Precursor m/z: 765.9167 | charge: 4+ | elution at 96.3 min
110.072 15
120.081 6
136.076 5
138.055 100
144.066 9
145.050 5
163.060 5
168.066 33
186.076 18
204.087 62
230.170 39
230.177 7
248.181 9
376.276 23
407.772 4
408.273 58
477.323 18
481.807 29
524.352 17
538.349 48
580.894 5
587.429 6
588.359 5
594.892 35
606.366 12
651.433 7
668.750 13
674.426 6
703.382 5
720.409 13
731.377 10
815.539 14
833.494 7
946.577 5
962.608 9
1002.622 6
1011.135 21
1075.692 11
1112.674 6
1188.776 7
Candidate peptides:
#1 [TMT6plex]-K[TMT6plex]LDFIILNETK[TMT6plex], glycosylated (about 1038 Da of glycan, composition uncertain), taking the precursor as the M+1 isotope peak: probable, 90%
Neutral mass: 3059.638 Da
Peak identities: 120.081 F immonium, 138.055 HexNAc fragment, 144.066 HexNAc fragment, 168.066 HexNAc-2H2O, 186.076 HexNAc-H2O, 204.087 HexNAc, 230.170 cleaved tag, 376.276 y1, 408.273 b3++, 477.323 y2, 481.807 b4++, 538.349 b5++, 587.429 b1, 588.359 y3-H2O, 594.892 b6++, 606.366 y3, 651.433 b7++, 674.426 Y0+++, 703.382 y4-NH3, 720.409 y4, 815.539 b3, 833.494 y5, 946.577 y6, 962.608 b4, 1011.135 Y0++, 1075.692 b5, 1112.674 Y1++, 1188.776 b6

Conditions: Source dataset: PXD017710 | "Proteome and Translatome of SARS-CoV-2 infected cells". The sample comes from Homo sapiens. Digestion was done with trypsin. Instrument: Q Exactive HF; fragmentation: HCD.